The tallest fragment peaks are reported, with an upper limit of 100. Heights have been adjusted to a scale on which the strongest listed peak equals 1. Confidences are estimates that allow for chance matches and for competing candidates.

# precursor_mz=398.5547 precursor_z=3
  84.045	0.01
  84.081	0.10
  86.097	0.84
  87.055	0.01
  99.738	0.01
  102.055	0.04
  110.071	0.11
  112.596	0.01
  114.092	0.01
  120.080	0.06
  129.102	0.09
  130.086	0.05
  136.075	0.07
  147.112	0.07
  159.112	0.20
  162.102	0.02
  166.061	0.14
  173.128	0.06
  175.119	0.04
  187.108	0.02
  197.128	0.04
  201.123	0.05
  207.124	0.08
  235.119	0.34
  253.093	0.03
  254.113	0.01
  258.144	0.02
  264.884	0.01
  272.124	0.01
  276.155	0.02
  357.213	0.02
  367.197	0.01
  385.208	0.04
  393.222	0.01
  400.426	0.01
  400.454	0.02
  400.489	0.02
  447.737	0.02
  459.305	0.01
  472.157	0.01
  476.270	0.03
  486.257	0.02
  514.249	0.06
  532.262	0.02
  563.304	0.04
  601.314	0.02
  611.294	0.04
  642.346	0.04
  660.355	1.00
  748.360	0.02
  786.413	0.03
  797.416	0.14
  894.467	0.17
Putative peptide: ISVPHPSSLEK
Match confidence: 0.99
Precursor error: -2.4 ppm; Intensity explained: 84%; Bonds covered: 8 of 10; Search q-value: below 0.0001; From protein: Fragile X related 1, frx1 (G4VBN1); Stretches of unproven order: I1-S2, S8-L9
Fragment assignments: imm E-18 = 84.045 | imm K-17 = 84.081 | imm L/I = 86.097 | imm E = 102.055 | imm H = 110.071 | y1-18 = 129.102 | y1-17 = 130.086 | y1 = 147.112 | int SV-28 = 159.112 | a2 = 173.128 | int SV = 187.108 | int VP = 197.128 | b2 = 201.123 | int PH-28 = 207.124 | int PH = 235.119 | int PSS-18 = 254.113 | y2-18 = 258.144 | int PSS = 272.124 | y2 = 276.155 | int PSSL = 385.208 | y8^2 = 447.737 | y4 = 476.270 | int PSSLE = 514.249 | y5 = 563.304 | y6-18 = 642.346 | y6 = 660.355 | y7 = 797.416 | y8 = 894.467

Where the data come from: Organism: Schistosoma mansoni. Sample conditions: material: esophageal fragment of adult worm; time: adult, 45 days after mouse infection. Proteins were digested with trypsin. MS instrument: Q Exactive HF.